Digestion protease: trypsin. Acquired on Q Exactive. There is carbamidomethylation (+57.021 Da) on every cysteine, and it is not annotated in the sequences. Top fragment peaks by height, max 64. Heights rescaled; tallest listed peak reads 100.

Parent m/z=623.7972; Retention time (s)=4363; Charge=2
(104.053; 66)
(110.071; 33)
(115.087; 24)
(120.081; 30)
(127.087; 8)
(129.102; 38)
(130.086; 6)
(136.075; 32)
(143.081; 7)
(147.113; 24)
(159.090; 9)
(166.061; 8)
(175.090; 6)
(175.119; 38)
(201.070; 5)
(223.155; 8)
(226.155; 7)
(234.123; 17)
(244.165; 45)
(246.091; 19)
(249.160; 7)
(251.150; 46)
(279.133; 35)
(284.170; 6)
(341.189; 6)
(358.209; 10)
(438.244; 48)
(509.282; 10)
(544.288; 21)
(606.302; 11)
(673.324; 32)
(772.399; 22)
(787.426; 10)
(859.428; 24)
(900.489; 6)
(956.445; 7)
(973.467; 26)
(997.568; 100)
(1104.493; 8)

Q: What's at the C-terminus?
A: Lysine, K.

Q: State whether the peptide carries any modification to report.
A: No modifications to list.

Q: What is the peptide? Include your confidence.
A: AAMNSVEWNPK, probability 0.99

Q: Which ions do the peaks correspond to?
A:
imm M 104.053
a2 115.087
y1-H2O 129.102
y1-NH3 130.086
b2 143.081
y1 147.113
imm W 159.090
y2-H2O 226.155
y2 244.165
y3 358.209
y4 544.288
y5 673.324
y6 772.399
y7 859.428
y8-NH3 956.445
y8 973.467
y9 1104.493